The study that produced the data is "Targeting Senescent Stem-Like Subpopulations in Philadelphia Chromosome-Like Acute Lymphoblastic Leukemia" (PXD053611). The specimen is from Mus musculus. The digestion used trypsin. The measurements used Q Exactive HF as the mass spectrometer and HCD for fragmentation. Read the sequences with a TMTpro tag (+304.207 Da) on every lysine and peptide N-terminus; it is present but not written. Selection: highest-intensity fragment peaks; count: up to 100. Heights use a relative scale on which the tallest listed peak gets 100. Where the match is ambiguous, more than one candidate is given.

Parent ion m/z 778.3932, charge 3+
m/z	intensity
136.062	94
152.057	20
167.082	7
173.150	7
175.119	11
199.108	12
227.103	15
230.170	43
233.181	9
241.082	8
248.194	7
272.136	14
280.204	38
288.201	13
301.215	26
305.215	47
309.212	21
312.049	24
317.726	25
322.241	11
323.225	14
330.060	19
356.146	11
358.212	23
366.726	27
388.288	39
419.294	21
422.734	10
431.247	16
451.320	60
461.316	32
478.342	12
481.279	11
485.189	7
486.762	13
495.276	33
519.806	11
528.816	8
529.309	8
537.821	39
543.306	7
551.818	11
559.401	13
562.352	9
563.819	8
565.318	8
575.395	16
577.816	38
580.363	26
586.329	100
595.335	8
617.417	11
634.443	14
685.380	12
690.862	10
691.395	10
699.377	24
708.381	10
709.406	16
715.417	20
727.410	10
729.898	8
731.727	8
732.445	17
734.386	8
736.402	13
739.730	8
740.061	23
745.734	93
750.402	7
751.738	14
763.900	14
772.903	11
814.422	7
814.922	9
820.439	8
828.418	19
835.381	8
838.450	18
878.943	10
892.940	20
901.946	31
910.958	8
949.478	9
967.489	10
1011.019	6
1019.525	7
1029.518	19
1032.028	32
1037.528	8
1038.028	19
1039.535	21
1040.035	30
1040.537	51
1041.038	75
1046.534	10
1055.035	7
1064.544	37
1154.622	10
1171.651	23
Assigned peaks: 451.320 = y1; 580.363 = y2; 709.406 = y3; 838.450 = y4; 967.489 = y5; 1064.544 = y6; 461.316 = b1; 617.417 = b2; 309.212 = b2++; 732.445 = b3; 366.726 = b3++; 431.247 = b4++; 495.276 = b5++; 551.818 = b6++; 562.352 = y2-H2O; 691.395 = y3-H2O; 820.439 = y4-H2O; 949.478 = y5-H2O; 1046.534 = y6-H2O; 715.417 = b3-NH3; 358.212 = b3-NH3++; 422.734 = b4-NH3++; 486.762 = b5-NH3++; 543.306 = b6-NH3++; 1171.651 = b7-H3PO4; 586.329 = b7-H3PO4++; 699.377 = b9-H3PO4++; 763.900 = b10-H3PO4++; 828.418 = b11-H3PO4++; 892.940 = b12-H3PO4++; 745.734 = prec-H3PO4+++; 356.146 = internal PEE; 485.189 = internal PEEE; 305.215 = tag ion
Rank 1: RRDEQLS[Phospho]PEEEEK
Confidence: 99%
Modifications: phosphorylation on S7
Molecular formula: C82[13C]14H160N23[15N]4O37P
Calculated mass: 2332.1557 Da
Precursor error: +0.9 ppm
Explained intensity: 41%
Backbone bonds with an ion: 12 of 12
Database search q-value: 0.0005
Stretches of unproven order: none